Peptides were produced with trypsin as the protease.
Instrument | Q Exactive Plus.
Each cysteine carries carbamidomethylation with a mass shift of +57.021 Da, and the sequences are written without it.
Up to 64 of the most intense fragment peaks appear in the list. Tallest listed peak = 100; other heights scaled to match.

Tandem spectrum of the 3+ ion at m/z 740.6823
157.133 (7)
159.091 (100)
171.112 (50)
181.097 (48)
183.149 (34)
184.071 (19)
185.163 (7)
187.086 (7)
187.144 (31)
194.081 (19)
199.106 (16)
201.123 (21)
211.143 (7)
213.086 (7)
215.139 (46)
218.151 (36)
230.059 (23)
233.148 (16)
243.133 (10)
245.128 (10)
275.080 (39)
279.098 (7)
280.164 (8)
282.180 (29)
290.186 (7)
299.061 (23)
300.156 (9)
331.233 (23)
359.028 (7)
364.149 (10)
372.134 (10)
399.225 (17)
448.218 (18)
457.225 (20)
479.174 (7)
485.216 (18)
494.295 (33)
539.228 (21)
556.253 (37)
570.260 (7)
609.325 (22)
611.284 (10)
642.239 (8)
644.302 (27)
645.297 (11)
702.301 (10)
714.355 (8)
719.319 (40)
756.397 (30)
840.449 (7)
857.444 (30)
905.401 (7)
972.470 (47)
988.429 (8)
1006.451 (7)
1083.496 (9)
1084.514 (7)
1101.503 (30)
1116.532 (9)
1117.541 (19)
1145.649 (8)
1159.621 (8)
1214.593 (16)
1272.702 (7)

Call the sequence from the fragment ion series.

With m/z 740.6823 and charge 3+, the precursor has a neutral mass of 2219.025 Da.

y fragments, read from the C-terminus, starting with one water and one proton (19.018):
y2 218.151: +199.133 = possibly A + K (order not shown)
y3 331.233: +113.082 = L/I
y4 494.295: +163.062 = Y
y5 609.325: +115.030 = D
y6 756.397: +147.072 = F
y7 857.444: +101.047 = T
y8 972.470: +115.026 = D
y9 1101.503: +129.033 = E
y10 1214.593: +113.090 = L/I
Step from the last y ion to MH+: 1005.44 = a gap that this step does not resolve

b ladder from the N-terminus, baseline proton = 1.007:
b2 275.080: +274.073 = possibly C(+57.02) + N (order not shown)
b3 372.134: +97.054 = P
b4 485.216: +113.082 = L/I
b5 556.253: +71.037 = A
b6 719.319: +163.066 = Y
b7 905.401: +186.082 = W
b8 1006.451: +101.050 = T

So far the sequence reads (274.073 Da)PLAYWTLEDTFDYL(199.133 Da), with masses in place of the unread parts. I and L are not distinguished.

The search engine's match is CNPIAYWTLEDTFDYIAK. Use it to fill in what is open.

The gap of 274.073 is C[+57.0215]N, calculated 274.074.
The gap of 199.133 is AK, calculated 199.132.
Total: 2219.025 Da calculated, 2219.025 Da from the precursor.

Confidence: 99%
Identified fragments: 159.091 -> imm. W, 183.149 -> internal PI-CO, 187.144 -> internal TL-CO, 201.123 -> y2-NH3, 211.143 -> internal PI, 215.139 -> internal TL, 218.151 -> y2, 243.133 -> internal LE, 275.080 -> b2, 279.098 -> internal DY, 282.180 -> internal PIA, 331.233 -> y3, 364.149 -> internal DTF, 372.134 -> b3, 457.225 -> a4, 479.174 -> internal DTFD, 485.216 -> b4, 494.295 -> y4, 539.228 -> b5-NH3, 556.253 -> b5, 609.325 -> y5, 702.301 -> b6-NH3, 719.319 -> b6, 756.397 -> y6, 857.444 -> y7, 905.401 -> b7, 972.470 -> y8, 988.429 -> b8-H2O, 1006.451 -> b8, 1083.496 -> y9-H2O, 1101.503 -> y9, 1214.593 -> y10